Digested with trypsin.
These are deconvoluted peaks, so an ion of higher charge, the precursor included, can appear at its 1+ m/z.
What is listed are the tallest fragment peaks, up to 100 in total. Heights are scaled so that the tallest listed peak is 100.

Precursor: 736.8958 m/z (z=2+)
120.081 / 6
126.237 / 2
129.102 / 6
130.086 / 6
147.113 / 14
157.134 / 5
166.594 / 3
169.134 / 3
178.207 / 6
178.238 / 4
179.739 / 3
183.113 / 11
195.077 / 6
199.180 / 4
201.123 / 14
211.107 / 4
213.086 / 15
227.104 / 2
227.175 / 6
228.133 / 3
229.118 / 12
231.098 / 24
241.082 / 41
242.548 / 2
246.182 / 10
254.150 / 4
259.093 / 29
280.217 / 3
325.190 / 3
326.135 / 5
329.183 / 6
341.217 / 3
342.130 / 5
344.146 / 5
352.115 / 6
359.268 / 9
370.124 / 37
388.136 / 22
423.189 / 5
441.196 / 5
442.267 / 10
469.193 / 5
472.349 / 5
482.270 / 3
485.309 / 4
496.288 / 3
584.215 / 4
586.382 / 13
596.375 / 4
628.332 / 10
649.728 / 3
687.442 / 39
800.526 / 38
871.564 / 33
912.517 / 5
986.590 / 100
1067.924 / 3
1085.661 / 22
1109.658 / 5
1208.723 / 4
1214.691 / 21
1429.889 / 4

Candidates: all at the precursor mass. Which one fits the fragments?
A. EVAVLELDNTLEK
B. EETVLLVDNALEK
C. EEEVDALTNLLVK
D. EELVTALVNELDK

Best fit: C
b and y ions matched to peaks: 2 for A, 3 for B, 12 for C and 3 for D.

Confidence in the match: 99%
Peak labels:
y1-H2O: 129.102
y1-NH3: 130.086
y1: 147.113
internal LL-CO: 199.180
internal EV-CO: 201.123
internal EV-H2O: 211.107
internal LL: 227.175
internal NL: 228.133
internal EV: 229.118
a2: 231.098
b2-H2O: 241.082
y2: 246.182
b2: 259.093
internal EVD-H2O: 326.135
internal LTN: 329.183
internal NLL: 341.217
internal EVD: 344.146
y3: 359.268
b3-H2O: 370.124
b3: 388.136
internal LTNL: 442.267
b4-H2O: 469.193
y4: 472.349
y6: 687.442
y7: 800.526
y8: 871.564
y9: 986.590
y10: 1085.661
y11: 1214.691